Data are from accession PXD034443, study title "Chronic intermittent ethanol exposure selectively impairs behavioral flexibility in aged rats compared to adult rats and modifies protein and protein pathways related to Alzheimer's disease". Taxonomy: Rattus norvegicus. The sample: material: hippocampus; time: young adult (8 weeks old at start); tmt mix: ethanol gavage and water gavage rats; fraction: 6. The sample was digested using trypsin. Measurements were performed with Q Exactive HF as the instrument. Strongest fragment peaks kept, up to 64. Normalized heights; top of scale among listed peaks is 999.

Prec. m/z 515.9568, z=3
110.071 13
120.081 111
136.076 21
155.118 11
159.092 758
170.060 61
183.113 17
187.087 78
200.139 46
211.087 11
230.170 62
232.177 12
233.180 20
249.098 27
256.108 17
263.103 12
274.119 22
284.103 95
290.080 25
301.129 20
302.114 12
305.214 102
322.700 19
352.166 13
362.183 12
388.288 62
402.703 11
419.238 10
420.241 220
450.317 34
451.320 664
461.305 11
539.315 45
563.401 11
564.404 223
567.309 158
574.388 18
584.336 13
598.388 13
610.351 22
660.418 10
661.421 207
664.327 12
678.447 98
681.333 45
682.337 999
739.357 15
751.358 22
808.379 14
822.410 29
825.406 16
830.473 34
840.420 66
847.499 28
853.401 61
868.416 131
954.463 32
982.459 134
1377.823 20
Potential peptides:
1. [TMTpro]-DFDWNLK[TMTpro]: firm
Molecular formula: C60[13C]14H110N12[15N]4O19 | Monoisotopic mass: 1544.8484 Da | Mass error: +0.1 ppm | Intensity explained: 80% | Bonds covered: 6 of 6 | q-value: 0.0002
Fragment ions: 451.320 is y1, 564.404 is y2, 678.447 is y3, 420.241 is b1, 567.309 is b2, 682.337 is b3, 868.416 is b4, 982.459 is b5, 661.421 is y3-NH3, 847.499 is y4-NH3, 664.327 is b3-H2O, 539.315 is a2, 840.420 is a4, 954.463 is a5, 263.103 is internal-FD, 274.119 is internal-DW-CO, 301.129 is internal-WN, 302.114 is internal-DW, 120.081 is Imm-F, 159.092 is Imm-W, 305.214 is intact tag